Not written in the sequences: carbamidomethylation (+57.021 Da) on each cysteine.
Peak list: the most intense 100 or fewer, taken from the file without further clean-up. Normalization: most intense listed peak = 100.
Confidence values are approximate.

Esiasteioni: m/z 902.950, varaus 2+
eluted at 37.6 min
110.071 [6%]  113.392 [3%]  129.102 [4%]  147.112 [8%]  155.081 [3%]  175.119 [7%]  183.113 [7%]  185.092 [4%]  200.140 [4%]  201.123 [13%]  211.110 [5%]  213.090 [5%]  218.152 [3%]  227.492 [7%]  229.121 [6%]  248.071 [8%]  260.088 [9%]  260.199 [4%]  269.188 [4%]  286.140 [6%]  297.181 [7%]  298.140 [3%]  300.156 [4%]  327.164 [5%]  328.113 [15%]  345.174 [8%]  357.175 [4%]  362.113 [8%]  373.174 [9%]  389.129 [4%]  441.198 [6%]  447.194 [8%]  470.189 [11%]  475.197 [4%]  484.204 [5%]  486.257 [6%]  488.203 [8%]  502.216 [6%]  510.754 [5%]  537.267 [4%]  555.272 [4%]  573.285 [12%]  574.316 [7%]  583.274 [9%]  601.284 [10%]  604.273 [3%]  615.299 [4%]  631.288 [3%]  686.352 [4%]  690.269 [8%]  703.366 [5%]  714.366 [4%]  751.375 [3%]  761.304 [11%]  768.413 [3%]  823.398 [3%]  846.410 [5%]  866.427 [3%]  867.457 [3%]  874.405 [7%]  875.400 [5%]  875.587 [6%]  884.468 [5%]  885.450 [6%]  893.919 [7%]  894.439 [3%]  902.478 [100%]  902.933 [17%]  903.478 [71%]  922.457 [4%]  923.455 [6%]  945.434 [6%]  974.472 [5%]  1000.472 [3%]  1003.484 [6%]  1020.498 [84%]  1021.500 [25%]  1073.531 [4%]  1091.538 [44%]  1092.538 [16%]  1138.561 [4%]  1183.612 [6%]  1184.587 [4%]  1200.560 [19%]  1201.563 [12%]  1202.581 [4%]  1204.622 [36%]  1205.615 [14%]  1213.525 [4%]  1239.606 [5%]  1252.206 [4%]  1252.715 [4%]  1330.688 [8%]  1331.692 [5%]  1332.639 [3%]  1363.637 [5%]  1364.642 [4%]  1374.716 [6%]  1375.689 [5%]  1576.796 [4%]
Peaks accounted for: 129.10 -> y1-H2O | 147.11 -> y1 | 155.08 -> int PG | 201.12 -> a2 | 211.11 -> b2-H2O | 229.12 -> b2 | 260.09 -> int SDG | 260.20 -> y2 | 286.14 -> int DGI | 298.14 -> b3-H2O | 373.17 -> int SDGI | 470.19 -> b5-H2O | 488.20 -> b5 | 510.75 -> y9++ | 537.27 -> y10-H2O++ | 573.29 -> a6 | 574.32 -> y5 | 583.27 -> b6-H2O | 601.28 -> b6 | 703.37 -> y6 | 714.37 -> b7 | 866.43 -> y7 | 894.44 -> precursor-NH3++ | 923.46 -> y8 | 1003.48 -> y9-NH3 | 1020.50 -> y9 | 1021.50 -> y9 iso1 | 1073.53 -> y10-H2O | 1091.54 -> y10 | 1092.54 -> y10 iso1 | 1204.62 -> y11 | 1205.62 -> y11 iso1 | 1374.72 -> y13 | 1576.80 -> y15
Sequences that fit:
1. EVSDGIIAPGYENEALK (very high)
Theoretical neutral mass: 1803.8891 Da
Explained intensity: 43%
Backbone bonds with an ion: 12 of 16
Protein: Bifunctional purine biosynthesis protein ATIC (ATIC, Q0VCK0)
Position in protein: 336-352
Taxon: Bos taurus
Neutral mass: 1803.885 Da

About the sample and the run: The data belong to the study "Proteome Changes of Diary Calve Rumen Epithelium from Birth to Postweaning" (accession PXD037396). The analysed material came from Bos taurus. Digestion enzyme: trypsin. Instrument and fragmentation method: Q Exactive HF, HCD.